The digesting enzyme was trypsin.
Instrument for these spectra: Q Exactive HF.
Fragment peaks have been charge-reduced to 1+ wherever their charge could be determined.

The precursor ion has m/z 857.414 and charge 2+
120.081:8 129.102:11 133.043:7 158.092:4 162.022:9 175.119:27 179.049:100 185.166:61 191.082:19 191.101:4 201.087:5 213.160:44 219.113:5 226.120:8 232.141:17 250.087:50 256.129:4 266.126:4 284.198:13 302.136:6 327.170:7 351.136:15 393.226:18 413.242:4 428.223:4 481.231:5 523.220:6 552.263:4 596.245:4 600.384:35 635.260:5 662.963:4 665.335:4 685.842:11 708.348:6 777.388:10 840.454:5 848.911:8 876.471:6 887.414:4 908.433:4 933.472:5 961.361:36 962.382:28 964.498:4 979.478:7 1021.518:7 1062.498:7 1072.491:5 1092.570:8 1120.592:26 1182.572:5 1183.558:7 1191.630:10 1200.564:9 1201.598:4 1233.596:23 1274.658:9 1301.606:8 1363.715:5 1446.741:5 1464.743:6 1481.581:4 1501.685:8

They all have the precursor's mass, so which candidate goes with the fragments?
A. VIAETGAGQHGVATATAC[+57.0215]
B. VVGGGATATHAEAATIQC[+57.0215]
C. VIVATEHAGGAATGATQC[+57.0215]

Option A: VIAETGAGQHGVATATAC[+57.0215].

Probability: 0.99
Interpreted peaks: y_1 (179.049), y_2 (250.087), y_3 (351.136), y_5 (523.220), y_9 (887.414), y_11 (1072.491), y_13 (1200.564), y_14 (1301.606), y_16 (1501.685), b_2 (213.160), b_3 (284.198), b_4 (413.242), b_10 (964.498), b_11 (1021.518), b_12 (1120.592), b_13 (1191.630), b_15 (1363.715), b_16 (1464.743), b_14-H2O (1274.658), b_16-H2O (1446.741), a_2 (185.166), precursor-NH3^2+ (848.911), internal QH (266.126), internal AET (302.136), imm. C(cam) (133.043)